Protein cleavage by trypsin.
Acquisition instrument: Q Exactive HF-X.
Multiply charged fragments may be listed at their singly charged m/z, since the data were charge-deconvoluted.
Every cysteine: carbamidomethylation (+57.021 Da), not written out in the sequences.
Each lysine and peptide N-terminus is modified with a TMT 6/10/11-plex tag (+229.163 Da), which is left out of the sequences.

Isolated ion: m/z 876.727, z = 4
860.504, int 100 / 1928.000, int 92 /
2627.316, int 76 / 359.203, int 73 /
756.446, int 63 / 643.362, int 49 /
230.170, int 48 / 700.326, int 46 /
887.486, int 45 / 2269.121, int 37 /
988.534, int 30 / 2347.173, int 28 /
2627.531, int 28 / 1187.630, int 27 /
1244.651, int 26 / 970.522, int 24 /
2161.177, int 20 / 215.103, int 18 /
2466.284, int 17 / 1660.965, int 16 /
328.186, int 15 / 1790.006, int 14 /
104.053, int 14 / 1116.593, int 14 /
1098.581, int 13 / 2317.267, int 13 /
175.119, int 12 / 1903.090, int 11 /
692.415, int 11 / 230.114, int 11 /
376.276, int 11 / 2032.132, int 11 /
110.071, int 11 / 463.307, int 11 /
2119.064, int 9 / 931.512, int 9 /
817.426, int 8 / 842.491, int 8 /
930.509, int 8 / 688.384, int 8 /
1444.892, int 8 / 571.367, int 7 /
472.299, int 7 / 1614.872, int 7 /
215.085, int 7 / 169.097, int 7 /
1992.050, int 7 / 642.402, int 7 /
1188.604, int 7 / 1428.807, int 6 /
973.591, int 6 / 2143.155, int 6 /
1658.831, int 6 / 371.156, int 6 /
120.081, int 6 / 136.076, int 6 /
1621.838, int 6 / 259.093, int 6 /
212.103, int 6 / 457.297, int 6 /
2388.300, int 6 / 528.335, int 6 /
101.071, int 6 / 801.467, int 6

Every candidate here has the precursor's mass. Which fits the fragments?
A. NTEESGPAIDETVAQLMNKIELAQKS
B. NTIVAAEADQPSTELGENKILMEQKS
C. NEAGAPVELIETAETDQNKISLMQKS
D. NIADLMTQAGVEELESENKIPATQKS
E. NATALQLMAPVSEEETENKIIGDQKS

NIADLMTQAGVEELESENKIPATQKS, listed as D.

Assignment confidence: confident
Labelled peaks:
* 463.307 = y2
* 692.415 = y4
* 860.504 = y6
* 973.591 = y7
* 1444.892 = y9
* 1660.965 = y11
* 1790.006 = y12
* 1903.090 = y13
* 2032.132 = y14
* 2161.177 = y15
* 2317.267 = y17
* 2388.300 = y18
* 457.297 = b2
* 528.335 = b3
* 643.362 = b4
* 756.446 = b5
* 887.486 = b6
* 988.534 = b7
* 1116.593 = b8
* 1187.630 = b9
* 1244.651 = b10
* 842.491 = y6-H2O
* 2143.155 = y15-H2O
* 970.522 = b7-H2O
* 1098.581 = b8-H2O
* 169.097 = internal-PA
* 212.103 = internal-TQ-H2O
* 230.114 = internal-TQ
* 259.093 = internal-EE
* 688.384 = internal-SENK
* 101.071 = Imm-Q
* 104.053 = Imm-M
* 230.170 = whole tag